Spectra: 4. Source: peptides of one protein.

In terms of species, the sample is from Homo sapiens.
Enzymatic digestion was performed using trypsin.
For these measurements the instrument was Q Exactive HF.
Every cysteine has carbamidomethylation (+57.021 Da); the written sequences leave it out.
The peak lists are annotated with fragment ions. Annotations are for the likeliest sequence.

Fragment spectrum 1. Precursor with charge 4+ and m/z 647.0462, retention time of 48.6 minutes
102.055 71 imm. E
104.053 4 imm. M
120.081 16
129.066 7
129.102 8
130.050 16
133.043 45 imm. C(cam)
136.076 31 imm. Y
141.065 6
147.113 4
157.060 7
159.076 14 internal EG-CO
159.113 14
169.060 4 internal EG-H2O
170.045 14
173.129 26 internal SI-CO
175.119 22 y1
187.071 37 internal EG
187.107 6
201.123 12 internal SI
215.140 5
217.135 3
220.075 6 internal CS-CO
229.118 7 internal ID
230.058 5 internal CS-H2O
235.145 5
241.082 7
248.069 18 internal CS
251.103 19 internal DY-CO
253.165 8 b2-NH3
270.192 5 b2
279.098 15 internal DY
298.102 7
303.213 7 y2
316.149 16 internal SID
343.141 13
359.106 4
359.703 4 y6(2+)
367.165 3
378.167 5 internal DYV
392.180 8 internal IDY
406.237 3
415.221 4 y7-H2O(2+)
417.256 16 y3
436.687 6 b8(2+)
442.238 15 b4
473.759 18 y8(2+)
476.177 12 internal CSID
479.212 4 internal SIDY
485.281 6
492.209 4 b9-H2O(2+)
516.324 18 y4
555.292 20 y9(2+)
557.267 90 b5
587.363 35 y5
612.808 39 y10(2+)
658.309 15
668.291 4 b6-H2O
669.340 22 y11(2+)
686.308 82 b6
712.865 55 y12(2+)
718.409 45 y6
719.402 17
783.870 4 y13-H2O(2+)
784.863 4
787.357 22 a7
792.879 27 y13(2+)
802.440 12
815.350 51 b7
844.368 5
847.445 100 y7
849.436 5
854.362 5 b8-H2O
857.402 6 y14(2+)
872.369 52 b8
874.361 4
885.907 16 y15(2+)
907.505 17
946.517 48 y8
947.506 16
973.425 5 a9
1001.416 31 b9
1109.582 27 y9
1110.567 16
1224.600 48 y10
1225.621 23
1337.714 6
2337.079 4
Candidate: LRGDDEEGECSIDYVEMAVNKR, probability 99%

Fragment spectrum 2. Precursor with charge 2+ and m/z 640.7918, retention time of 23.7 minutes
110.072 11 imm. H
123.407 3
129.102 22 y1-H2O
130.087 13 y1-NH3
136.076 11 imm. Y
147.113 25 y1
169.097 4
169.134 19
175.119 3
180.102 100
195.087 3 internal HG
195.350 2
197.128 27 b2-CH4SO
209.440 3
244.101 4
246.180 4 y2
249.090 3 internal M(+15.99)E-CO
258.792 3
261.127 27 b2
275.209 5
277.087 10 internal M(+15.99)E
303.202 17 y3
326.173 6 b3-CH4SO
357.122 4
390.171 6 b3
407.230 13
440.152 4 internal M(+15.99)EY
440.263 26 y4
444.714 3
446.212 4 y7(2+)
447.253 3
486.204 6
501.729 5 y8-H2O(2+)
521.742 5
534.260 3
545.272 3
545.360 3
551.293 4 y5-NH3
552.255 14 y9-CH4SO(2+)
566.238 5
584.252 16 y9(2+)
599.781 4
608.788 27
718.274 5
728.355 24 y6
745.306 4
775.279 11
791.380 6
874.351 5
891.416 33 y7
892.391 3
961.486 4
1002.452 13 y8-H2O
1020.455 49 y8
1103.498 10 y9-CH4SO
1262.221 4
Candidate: LM(+15.99)EYCQHGVK, probability 99%

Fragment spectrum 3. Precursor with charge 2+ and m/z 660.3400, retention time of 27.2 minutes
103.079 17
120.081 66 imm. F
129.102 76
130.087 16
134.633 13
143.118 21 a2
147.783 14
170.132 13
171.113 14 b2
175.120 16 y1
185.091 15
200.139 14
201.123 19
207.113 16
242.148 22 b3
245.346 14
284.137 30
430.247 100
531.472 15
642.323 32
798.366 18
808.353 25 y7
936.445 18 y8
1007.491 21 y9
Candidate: AVAAAKDAFENGR, probability 99%

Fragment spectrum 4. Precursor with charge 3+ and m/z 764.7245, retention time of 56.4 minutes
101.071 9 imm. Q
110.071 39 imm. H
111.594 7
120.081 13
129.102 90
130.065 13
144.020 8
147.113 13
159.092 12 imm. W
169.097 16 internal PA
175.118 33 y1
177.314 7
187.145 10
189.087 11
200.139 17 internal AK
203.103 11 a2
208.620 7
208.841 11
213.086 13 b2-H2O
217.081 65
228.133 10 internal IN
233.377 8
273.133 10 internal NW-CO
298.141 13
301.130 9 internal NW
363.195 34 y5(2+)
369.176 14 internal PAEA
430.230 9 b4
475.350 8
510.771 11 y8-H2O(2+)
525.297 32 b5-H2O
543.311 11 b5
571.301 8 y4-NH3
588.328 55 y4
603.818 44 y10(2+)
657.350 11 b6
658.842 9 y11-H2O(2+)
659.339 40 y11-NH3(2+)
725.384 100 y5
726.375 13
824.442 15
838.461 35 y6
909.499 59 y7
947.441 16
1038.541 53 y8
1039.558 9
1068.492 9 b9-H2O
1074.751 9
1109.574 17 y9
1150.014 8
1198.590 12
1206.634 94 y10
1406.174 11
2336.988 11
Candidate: ETAKINWDQPAEAIHNWIR, probability 99%

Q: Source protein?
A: Cytosolic 10-formyltetrahydrofolate dehydrogenase (ALDH1L1, O75891).

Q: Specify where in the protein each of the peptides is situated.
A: ETAKINWDQPAEAIHNWIR (207-225), LRGDDEEGECSIDYVEMAVNKR (395-416), AVAAAKDAFENGR (464-476), LMEYCQHGVK (758-767).

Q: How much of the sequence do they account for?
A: Coverage: 64 of 902 residues, 7%.